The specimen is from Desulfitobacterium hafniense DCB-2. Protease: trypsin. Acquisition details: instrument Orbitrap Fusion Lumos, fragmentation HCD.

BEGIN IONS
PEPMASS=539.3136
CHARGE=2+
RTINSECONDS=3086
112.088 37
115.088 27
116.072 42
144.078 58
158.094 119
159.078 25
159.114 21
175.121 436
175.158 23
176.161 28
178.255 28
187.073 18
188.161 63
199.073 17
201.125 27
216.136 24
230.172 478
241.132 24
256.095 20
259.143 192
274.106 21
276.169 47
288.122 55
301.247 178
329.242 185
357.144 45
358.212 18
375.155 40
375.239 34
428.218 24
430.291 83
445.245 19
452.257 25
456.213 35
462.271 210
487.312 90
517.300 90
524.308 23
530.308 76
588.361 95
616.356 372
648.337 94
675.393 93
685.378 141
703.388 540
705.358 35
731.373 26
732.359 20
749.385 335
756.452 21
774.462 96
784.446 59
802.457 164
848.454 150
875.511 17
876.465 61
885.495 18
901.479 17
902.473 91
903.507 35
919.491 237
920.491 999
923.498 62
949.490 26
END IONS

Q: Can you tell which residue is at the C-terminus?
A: Arginine, symbol R.

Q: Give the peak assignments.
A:
imm(R-NH3) 112.088
y1-NH3 158.094
internal TG 159.078
y1 175.121
internal GE 187.073
internal VT 201.125
whole tag 230.172
internal GES-H2O 256.095
y2-NH3 259.143
internal GES 274.106
y2 276.169
internal TGE 288.122
a1 301.247
b1 329.242
y3-NH3 358.212
internal TGES 375.155
y3 375.239
b2 430.291
y4-NH3 445.245
y4 462.271
b3 487.312
precursor-H2O^2 530.308
a4 588.361
b4 616.356
y6 648.337
a5 675.393
b5-H2O 685.378
b5 703.388
y7-H2O 731.373
y7-NH3 732.359
y7 749.385
a6 774.462
b6-H2O 784.446
b6 802.457
a7 875.511
b7-H2O 885.495
b7 903.507

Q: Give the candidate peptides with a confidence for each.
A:
1. [TMT6plex]-VTGESVTR	0.99

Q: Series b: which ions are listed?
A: b1, b2, b3, b4, b5, b6 and b7.

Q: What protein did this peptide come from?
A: Transcriptional regulator, AraC family (Dhaf_0526, B8FUU7), residues 45 to 52.